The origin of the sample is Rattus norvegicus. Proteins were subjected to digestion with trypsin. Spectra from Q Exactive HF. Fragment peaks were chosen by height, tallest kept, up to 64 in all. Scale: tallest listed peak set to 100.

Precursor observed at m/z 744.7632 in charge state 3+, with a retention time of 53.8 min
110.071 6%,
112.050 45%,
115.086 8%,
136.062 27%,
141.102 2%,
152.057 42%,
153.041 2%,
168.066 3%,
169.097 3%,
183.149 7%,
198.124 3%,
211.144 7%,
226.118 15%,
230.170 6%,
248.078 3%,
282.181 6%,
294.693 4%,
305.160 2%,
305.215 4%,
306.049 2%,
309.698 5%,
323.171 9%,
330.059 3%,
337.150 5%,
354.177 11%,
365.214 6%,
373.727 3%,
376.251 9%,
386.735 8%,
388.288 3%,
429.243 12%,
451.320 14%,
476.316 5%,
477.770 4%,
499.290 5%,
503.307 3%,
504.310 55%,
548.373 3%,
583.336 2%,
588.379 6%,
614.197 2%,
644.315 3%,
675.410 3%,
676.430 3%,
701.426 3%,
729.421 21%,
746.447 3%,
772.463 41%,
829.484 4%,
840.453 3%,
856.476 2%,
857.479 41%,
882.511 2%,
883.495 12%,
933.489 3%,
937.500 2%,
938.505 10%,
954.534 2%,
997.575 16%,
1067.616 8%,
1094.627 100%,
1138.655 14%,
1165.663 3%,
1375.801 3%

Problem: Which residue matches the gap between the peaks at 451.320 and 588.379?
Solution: The gap is 137.059, which matches histidine (H), residue mass 137.059.

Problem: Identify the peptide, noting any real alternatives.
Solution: (+304.21)-AQPQQPLAPPQPSHK(+304.21) [0.99]

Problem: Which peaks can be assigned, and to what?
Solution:
110.071,Imm-H
141.102,int(AP-CO)
169.097,int(AP)
183.149,int(PL-CO)
198.124,int(QP-CO)
211.144,int(PL)
226.118,int(QP)
282.181,int(PLA)
294.693,y2++
305.215,intact tag
323.171,int(PPQ)
354.177,int(QPQ)
376.251,b1
386.735,y4++
451.320,y1
476.316,a2
499.290,y6++
504.310,b2
583.336,y8++
588.379,y2
644.315,int(PPQPSH)
675.410,y3
701.426,a4
729.421,b4
772.463,y4
829.484,a5
840.453,b5-NH3
856.476,y13-NH3++
857.479,b5
882.511,y5-H2O
883.495,y5-NH3
937.500,b6-NH3
954.534,b6
997.575,y6
1067.616,b7
1094.627,y7
1138.655,b8
1165.663,y8
1375.801,y10